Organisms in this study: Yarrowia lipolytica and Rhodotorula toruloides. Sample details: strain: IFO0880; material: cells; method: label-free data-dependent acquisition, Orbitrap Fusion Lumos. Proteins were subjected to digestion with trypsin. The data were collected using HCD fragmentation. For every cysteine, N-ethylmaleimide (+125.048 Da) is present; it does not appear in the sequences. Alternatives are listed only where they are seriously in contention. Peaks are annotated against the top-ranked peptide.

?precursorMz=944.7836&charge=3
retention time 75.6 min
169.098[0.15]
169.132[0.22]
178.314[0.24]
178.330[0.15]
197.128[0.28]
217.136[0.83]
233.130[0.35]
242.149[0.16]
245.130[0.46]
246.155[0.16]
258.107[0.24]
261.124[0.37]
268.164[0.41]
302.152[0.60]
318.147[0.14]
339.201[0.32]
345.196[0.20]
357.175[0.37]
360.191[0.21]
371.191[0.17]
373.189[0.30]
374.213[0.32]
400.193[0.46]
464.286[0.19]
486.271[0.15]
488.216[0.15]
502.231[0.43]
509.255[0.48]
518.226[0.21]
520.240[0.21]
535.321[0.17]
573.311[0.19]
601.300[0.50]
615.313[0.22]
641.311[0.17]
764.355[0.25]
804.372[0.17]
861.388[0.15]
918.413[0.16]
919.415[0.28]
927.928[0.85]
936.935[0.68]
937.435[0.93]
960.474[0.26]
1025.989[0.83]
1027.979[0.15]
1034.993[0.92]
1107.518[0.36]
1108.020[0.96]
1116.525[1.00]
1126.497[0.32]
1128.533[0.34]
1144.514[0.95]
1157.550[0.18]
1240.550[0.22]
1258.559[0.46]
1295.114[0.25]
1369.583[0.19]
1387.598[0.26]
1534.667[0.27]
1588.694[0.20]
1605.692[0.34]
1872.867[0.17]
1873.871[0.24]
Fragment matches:
246.155 y2
374.213 y3
641.311 y5
804.372 y6
918.413 y7
1144.514 y9
1258.559 y10
1387.598 y11
1534.667 y12
1605.692 y13
1872.867 y16
936.935 y16^2
1034.993 y18^2
1116.525 y19^2
245.130 b2
302.152 b3
373.189 b4
502.231 b5
601.300 b6
764.355 b7
960.474 b9
509.255 y4-H2O
1126.497 y9-H2O
1240.550 y10-H2O
1369.583 y11-H2O
1588.694 y13-NH3
927.928 y16-H2O^2
1025.989 y18-H2O^2
1107.518 y19-H2O^2
1108.020 y19-NH3^2
1157.550 y20-NH3^2
217.136 a2
345.196 a4
169.098 int. PA
169.132 int. PV-CO
197.128 int. PV
242.149 int. LGA
258.107 int. GAE
261.124 int. YP
268.164 int. VPA
339.201 int. PAVA
357.175 int. GAEV
360.191 int. VYP
371.191 int. LGAE
464.286 int. PVPAV
486.271 int. PAVAF
488.216 int. FENP
535.321 int. PVPAVA
615.313 int. PAVAFE
937.435 y16^2+i
1873.871 y16+i
Suggested sequence: MLGAEVYPVPAVAFENPENYNH[Oxidation]QAR (75%)